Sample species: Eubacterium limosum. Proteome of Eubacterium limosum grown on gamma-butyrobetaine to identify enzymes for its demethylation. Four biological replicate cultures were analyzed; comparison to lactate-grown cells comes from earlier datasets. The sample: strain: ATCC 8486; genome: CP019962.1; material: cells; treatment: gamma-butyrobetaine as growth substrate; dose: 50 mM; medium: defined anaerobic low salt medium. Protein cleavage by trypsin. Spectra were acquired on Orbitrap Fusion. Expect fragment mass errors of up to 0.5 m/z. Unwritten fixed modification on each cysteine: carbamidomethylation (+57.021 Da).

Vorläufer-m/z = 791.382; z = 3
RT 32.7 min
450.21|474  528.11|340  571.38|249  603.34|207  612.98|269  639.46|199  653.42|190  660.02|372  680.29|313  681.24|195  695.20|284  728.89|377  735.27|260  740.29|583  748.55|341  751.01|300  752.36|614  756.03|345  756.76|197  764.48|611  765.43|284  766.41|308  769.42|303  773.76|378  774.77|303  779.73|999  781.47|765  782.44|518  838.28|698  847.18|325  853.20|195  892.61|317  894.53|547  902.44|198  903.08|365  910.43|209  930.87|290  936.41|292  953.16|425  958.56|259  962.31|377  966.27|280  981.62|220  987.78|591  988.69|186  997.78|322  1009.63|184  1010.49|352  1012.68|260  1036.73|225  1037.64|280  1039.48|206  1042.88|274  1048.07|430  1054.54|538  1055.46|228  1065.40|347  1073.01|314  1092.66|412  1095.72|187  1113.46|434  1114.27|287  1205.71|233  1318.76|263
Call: IDAVEDKVDGYLCLTTETAMK (confidence 0.99)
Formula: C101H166N24O37S2 | Bond coverage: 11 of 20 | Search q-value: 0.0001 | Source protein: Glutamyl-tRNA(Gln) amidotransferase subunit A (gatA, A0AAC9QVC8) | Location: 33-53 | Taxon: Eubacterium limosum
Matched peaks: y4 450.21, y6 680.29, y7 781.47, y8 894.53, y9 1054.54, y17(2+) 987.78, y19(2+) 1073.01, b11 1205.71, b11(2+) 603.34, b12 1318.76, b12(2+) 660.02, b13(2+) 740.29, b15(2+) 847.18, b17(2+) 962.31, b18(2+) 1012.68, b19(2+) 1048.07, b20(2+) 1113.46, b5 or y9(2+) 528.11, y9 iso1 1055.46